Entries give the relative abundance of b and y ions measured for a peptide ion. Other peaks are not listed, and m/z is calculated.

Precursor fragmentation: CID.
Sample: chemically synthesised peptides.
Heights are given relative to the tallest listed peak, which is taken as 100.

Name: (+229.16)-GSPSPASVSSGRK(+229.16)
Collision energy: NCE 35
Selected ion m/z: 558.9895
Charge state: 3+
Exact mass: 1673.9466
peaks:
651.3724 <100> y11 2+, 376.2757 <38> y1,
694.8884 <38> y12 2+, 374.2237 <31> b2,
650.3464 <31> b12 2+, 532.3768 <25> y2,
726.3984 <19> b6, 813.4304 <19> b7,
287.1917 <12> b1, 475.2850 <12> y7 2+,
510.8036 <12> y8 2+, 763.4623 <12> y5,
431.7690 <6> y6 2+, 471.2765 <6> b3,
602.8460 <6> y10 2+, 655.3613 <6> b5,
676.4304 <6> y4, 912.4988 <6> b8

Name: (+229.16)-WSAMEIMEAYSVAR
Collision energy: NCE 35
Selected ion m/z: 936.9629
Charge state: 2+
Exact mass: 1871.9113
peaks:
1457.6763 <100> y13, 834.4017 <91> b5,
666.3569 <67> y6, 1207.5688 <58> b8,
1039.5240 <56> y9, 947.4858 <55> b6,
1299.6072 <55> y11, 463.7237 <51> y8 2+,
1168.5667 <49> y10, 705.3591 <44> b4,
574.3187 <42> b3, 1370.6443 <42> y12,
416.2495 <36> b1, 1078.5262 <36> b7,
926.4400 <31> y8, 503.2816 <29> b2,
1278.6060 <29> b9, 795.3995 <25> y7,
1698.8069 <24> b13, 595.3198 <18> y5,
1441.6693 <15> b10, 1528.7013 <9> b11,
432.2565 <7> y4, 584.7870 <7> y10 2+,
685.8258 <5> y12 2+, 345.2245 <4> y3,
1627.7698 <4> b12, 650.3073 <2> y11 2+,
729.3418 <2> y13 2+

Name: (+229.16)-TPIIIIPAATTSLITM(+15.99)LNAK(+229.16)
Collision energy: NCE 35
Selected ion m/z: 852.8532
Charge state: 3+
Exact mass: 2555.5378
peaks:
376.2757 <100> y1, 821.4752 <91> y5,
561.3558 <80> y3, 880.6069 <80> b6,
674.4398 <61> y4, 922.5229 <57> y6,
838.9764 <55> y14 2+, 447.3128 <39> y2,
767.5228 <39> b5, 1035.6069 <36> y7,
790.4500 <25> y13 2+, 754.9314 <20> y12 2+,
668.8890 <18> y10 2+, 654.4388 <16> b4,
719.4128 <16> y11 2+, 541.3547 <14> b3,
1148.6910 <14> y8, 1119.7339 <11> b9,
1235.7230 <11> y9, 952.0604 <9> y16 2+,
977.6597 <9> b7, 1048.6968 <9> b8,
331.2179 <7> b1, 461.7651 <7> y6 2+,
574.8492 <7> y8 2+, 618.3652 <7> y9 2+,
1220.7816 <7> b10, 1521.9453 <7> b13,
1635.0294 <7> b14, 895.5184 <5> y15 2+,
1336.7708 <5> y10, 1408.8613 <5> b12,
518.3071 <2> y7 2+, 1113.6709 <2> y19 2+,
1321.8292 <2> b11, 1579.8927 <2> y13

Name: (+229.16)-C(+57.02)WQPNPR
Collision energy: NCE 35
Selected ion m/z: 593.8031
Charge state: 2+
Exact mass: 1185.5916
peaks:
704.3387 <100> b3, 915.4344 <79> b5,
797.4053 <53> y6, 483.2674 <46> y4,
390.2009 <35> b1, 576.2802 <35> b2,
272.1717 <16> y2, 1012.4872 <12> b6,
611.3260 <10> y5, 175.1190 <5> y1,
801.3915 <3> b4, 386.2146 <2> y3

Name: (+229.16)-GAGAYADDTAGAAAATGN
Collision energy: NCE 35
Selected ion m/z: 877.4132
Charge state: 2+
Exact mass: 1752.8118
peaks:
1321.6222 <100> b13, 1250.5851 <94> b12,
1392.6593 <78> b14, 1122.5265 <56> b10,
1463.6964 <50> b15, 433.2041 <33> y5,
504.2412 <33> y6, 486.2874 <28> b4,
632.2998 <28> y8, 720.3878 <28> b6,
950.4417 <28> b8, 362.1670 <22> y4,
415.2502 <22> b3, 649.3507 <22> b5,
835.4147 <22> b7, 1051.4894 <22> b9,
291.1299 <17> y3, 1105.4756 <17> y13,
1179.5480 <17> b11, 703.3369 <11> y9,
804.3846 <11> y10, 1034.4385 <11> y12,
919.4116 <6> y11, 1268.5389 <6> y14

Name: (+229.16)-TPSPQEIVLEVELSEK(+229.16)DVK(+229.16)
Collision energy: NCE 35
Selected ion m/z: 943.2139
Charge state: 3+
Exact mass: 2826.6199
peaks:
1249.2119 <100> y18 2+, 1177.1488 <75> b17 2+,
475.3441 <28> y2, 1157.1696 <20> y16 2+,
638.8975 <12> y7 2+, 1163.7036 <12> y6,
376.2757 <11> y1, 1226.6830 <11> b18 2+,
869.4566 <10> b6, 874.0163 <10> y11 2+,
331.2179 <9> b1, 752.9530 <9> y9 2+,
1119.6353 <8> b16 2+, 474.3181 <7> y4 2+,
515.3027 <7> b3, 1276.7877 <7> y7,
982.5406 <6> b7, 1081.6091 <6> b8,
1405.8303 <6> y8, 582.3555 <5> y6 2+,
590.3711 <5> y3, 703.4188 <5> y8 2+,
923.5505 <5> y12 2+, 980.0925 <5> y13 2+,
1044.6139 <5> y14 2+, 1076.6716 <5> y5,
1200.6855 <5> y17 2+, 1323.7357 <5> b10,
817.4743 <4> y10 2+, 1194.6931 <4> b9,
1551.8468 <4> b12, 1633.9413 <4> y10,
538.8394 <3> y5 2+, 1504.8987 <3> y9,
1747.0254 <3> y11, 740.4140 <2> b5,
947.6290 <2> y4, 1422.8042 <2> b11,
1664.9308 <2> b13, 1846.0938 <1> y12,
1881.0055 <1> b15

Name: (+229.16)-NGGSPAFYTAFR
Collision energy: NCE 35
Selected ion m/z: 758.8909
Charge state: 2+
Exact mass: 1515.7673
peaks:
972.4938 <100> y8, 860.4464 <86> b7,
713.3780 <79> b6, 1173.5687 <73> y11,
545.2881 <67> b4, 1023.5097 <47> b8,
558.7773 <44> y10 2+, 1059.5258 <41> y9,
1195.5945 <40> b10, 1342.6630 <35> b11,
344.2131 <31> b1, 458.2561 <24> b3,
1124.5574 <22> b9, 1116.5472 <21> y10,
657.3355 <20> y5, 804.4039 <15> y6,
401.2346 <14> b2, 494.2722 <9> y4,
393.2245 <7> y3, 322.1874 <5> y2,
875.4410 <5> y7, 402.7056 <2> y6 2+,
587.2880 <2> y11 2+, 642.3409 <2> b5,
486.7505 <1> y8 2+

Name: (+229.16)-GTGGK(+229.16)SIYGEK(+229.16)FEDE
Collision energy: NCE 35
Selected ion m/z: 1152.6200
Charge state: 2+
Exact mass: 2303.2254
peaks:
1079.0934 <100> b14 2+, 1021.5799 <17> b13 2+,
883.5244 <9> b11 2+, 896.4563 <6> y5,
957.0586 <6> b12 2+, 1082.5204 <6> y7,
1408.7837 <6> b10, 1222.7196 <5> b8,
1245.5836 <5> y8, 859.5402 <4> b5,
1059.6562 <4> b7, 946.5722 <3> b6,
1009.5278 <3> y14 2+, 1445.6997 <3> y10,
959.0039 <2> y13 2+, 1358.6677 <2> y9,
930.4932 <1> y12 2+, 1025.4989 <1> y6,
1279.7411 <1> b9

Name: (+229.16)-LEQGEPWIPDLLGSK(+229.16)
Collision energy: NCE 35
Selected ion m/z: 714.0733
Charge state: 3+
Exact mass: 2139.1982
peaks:
520.3292 <100> y3, 633.4133 <80> y4,
1182.6356 <71> b8, 376.2757 <58> y1,
958.5771 <44> y7, 479.7922 <40> y7 2+,
883.4723 <40> b6, 463.3078 <31> y2,
786.4195 <25> b5, 1069.5516 <12> b7,
536.3342 <5> y8 2+, 343.2543 <4> b1,
472.2969 <4> b2, 657.3769 <3> b4,
742.4215 <3> y11 2+, 746.4974 <3> y5,
600.3555 <2> b3, 629.3738 <2> y9 2+,
861.5243 <2> y6, 899.4828 <2> y14 2+,
1071.6611 <2> y8, 770.9323 <1> y12 2+

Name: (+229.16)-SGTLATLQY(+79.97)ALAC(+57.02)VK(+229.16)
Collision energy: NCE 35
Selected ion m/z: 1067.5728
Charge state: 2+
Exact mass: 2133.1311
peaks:
635.3748 <100> y3, 1244.6125 <97> b9,
706.4119 <93> y4, 659.3926 <84> b5,
376.2757 <80> y1, 1475.7531 <78> y10,
475.2714 <76> b3, 890.5331 <67> y6,
1374.7054 <66> y9, 760.4402 <61> b6,
588.3555 <59> b4, 1499.7709 <57> b12,
1001.5829 <56> b8, 1546.7902 <55> y11,
819.4960 <52> y5, 1133.5627 <48> y7,
1428.7338 <48> b11, 873.5243 <47> b7,
1315.6497 <36> b10, 1659.8015 <35> b13,
1758.8699 <30> b14, 1817.9434 <12> y14,
374.2237 <10> b2, 631.3143 <9> y8 2+,
1760.9219 <8> y13, 1261.6213 <7> y8,
317.2022 <6> b1, 909.4753 <5> y14 2+,
773.8987 <3> y11 2+, 830.4407 <3> y12 2+,
687.8563 <2> y9 2+, 738.3802 <1> y10 2+

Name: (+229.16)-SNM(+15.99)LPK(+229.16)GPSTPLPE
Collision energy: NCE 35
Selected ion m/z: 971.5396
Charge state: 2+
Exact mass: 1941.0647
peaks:
849.4866 <100> b12 2+, 744.4183 <25> b10 2+,
1251.7146 <17> y10, 691.3646 <8> b4,
797.4039 <6> y8, 1487.8292 <6> b10,
1145.6753 <5> b6, 578.2806 <4> b3,
693.8944 <4> b9 2+, 792.9446 <4> b11 2+,
898.0131 <4> b13 2+, 1202.6968 <4> b7,
431.2452 <3> b2, 455.2500 <3> y4,
740.3825 <3> y7, 601.8520 <2> b7 2+,
813.4421 <2> y13 2+, 1364.7987 <2> y11,
556.2977 <1> y5, 1154.6619 <1> y9,
1386.7815 <1> b9, 1697.9661 <1> b12

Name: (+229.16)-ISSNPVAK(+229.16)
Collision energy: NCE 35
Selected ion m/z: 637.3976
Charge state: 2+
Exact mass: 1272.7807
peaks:
931.5410 <100> y7, 631.3613 <82> b4,
643.4340 <65> y4, 447.3128 <62> y2,
376.2757 <51> y1, 343.2543 <44> b1,
898.5195 <34> b7, 827.4824 <30> b6,
844.5090 <30> y6, 430.2863 <25> b2,
757.4769 <25> y5, 517.3184 <24> b3,
546.3813 <10> y3, 728.4140 <8> b5,
322.2206 <1> y4 2+, 422.7581 <1> y6 2+

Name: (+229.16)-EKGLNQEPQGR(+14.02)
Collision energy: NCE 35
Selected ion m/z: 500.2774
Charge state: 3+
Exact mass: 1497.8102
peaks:
471.2674 <100> y4, 600.3100 <22> y5,
421.7094 <19> y7 2+, 478.2514 <19> y8 2+,
236.1373 <18> y4 2+, 487.3078 <15> b2,
657.4133 <15> b4, 514.7823 <14> b7 2+,
655.8488 <13> b10 2+, 728.3686 <13> y6,
386.2318 <11> b5 2+, 189.1346 <10> y1,
450.2610 <9> b6 2+, 842.4115 <9> y7,
364.6879 <8> y6 2+, 506.7621 <8> y9 2+,
544.3292 <8> b3, 246.1561 <5> y2,
329.2103 <4> b4 2+, 374.2146 <4> y3,
771.4562 <4> b5, 244.1575 <3> b2 2+,
563.3087 <3> b8 2+, 627.3380 <3> b9 2+,
300.6586 <2> y5 2+, 570.8096 <2> y10 2+,
899.5148 <2> b6, 359.2128 <1> b1,
1012.5170 <1> y9, 1028.5574 <1> b7

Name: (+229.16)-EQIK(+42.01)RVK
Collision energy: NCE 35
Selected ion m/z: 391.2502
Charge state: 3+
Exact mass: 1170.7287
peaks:
463.7847 <100> b5 2+, 385.7341 <70> b4 2+,
513.3189 <57> b6 2+, 487.2714 <55> b2,
572.3879 <41> y4, 359.2128 <30> b1,
402.2823 <24> y3, 246.1812 <23> y2,
343.2396 <14> y5 2+, 286.6976 <13> y4 2+,
147.1128 <9> y1, 407.2689 <9> y6 2+,
600.3555 <9> b3, 201.6448 <8> y3 2+,
685.4719 <6> y5, 770.4610 <1> b4